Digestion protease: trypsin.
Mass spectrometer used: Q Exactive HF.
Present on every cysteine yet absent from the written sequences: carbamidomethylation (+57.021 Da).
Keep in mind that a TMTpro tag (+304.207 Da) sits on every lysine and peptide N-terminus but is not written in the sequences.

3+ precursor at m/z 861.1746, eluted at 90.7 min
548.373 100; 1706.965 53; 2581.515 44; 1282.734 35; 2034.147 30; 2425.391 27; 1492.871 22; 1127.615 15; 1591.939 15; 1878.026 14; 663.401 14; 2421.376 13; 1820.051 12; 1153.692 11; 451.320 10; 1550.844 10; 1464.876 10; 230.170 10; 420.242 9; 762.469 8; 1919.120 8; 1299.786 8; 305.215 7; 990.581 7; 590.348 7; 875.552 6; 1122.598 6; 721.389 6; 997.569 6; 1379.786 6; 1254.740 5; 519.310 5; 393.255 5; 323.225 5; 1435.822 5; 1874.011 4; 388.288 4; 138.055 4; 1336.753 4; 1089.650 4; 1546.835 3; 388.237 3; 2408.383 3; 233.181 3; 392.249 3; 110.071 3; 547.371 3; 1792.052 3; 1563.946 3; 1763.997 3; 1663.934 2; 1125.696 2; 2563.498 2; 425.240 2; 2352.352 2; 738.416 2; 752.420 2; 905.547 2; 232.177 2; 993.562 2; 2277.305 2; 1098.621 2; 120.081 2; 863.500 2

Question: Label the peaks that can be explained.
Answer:
451.320 → y(1)
548.373 → y(2)
663.401 → y(3)
762.469 → y(4)
875.552 → y(5)
990.581 → y(6)
1089.650 → y(7)
1299.786 → y(9)
420.242 → b(1)
519.310 → b(2)
590.348 → b(3)
721.389 → b(4)
1153.692 → b(5)
1282.734 → b(6)
1379.786 → b(7)
1492.871 → b(8)
1591.939 → b(9)
1706.965 → b(10)
1820.051 → b(11)
1919.120 → b(12)
2034.147 → b(13)
392.249 → a(1)
1125.696 → a(5)
1254.740 → a(6)
1464.876 → a(8)
1563.946 → a(9)
1792.052 → a(11)
2581.515 → parent
425.240 → internal-PLVD
305.215 → tag ion

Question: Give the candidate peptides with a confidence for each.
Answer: DVAMKEPLVDIVDPK
How sure: 99%

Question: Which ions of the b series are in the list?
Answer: b1, b2, b3, b4, b5, b6, b7, b8, b9, b10, b11, b12 and b13.

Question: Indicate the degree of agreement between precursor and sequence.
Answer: m/z (calc) = 861.1746; error = 0.0 ppm.

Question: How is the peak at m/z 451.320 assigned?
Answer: m/z 451.320 is labelled y(1), which refers to the last residue (K), charge 1+.